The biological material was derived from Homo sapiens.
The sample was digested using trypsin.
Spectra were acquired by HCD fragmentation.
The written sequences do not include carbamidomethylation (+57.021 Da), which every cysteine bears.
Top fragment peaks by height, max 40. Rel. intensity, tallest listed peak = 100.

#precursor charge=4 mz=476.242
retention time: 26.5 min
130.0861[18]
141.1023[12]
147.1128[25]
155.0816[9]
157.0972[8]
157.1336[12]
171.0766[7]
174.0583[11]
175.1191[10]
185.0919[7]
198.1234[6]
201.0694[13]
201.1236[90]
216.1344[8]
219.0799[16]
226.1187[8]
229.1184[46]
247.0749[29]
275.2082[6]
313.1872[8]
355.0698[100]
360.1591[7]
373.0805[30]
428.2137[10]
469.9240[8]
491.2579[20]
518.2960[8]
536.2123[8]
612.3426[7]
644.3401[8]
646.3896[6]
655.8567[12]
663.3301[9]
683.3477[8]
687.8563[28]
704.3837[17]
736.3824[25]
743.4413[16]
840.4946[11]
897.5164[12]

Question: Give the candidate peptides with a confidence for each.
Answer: MDLAPSKDM(ox)GPPKENKK (prob. 99%)

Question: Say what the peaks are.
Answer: 130.0861 [y1-NH3]; 147.1128 [y1]; 216.1344 [y5+++]; 219.0799 [a2]; 247.0749 [b2]; 275.2082 [y2]; 313.1872 [PSK internal]; 360.1591 [b3]; 428.2137 [PSKD internal]; 491.2579 [y13+++]; 518.2960 [y4]; 612.3426 [y11-CH4SO++]; 644.3401 [y11++]; 646.3896 [y5]; 655.8567 [y12-CH4SO++]; 687.8563 [y12++]; 704.3837 [y13-CH4SO++]; 736.3824 [y13++]; 743.4413 [y6]; 840.4946 [y7]; 897.5164 [y8]

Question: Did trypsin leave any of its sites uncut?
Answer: 3, located after K7, K13 and K16.

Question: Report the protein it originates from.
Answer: Microtubule-associated protein 4 (MAP4, P27816), residues 362 to 378.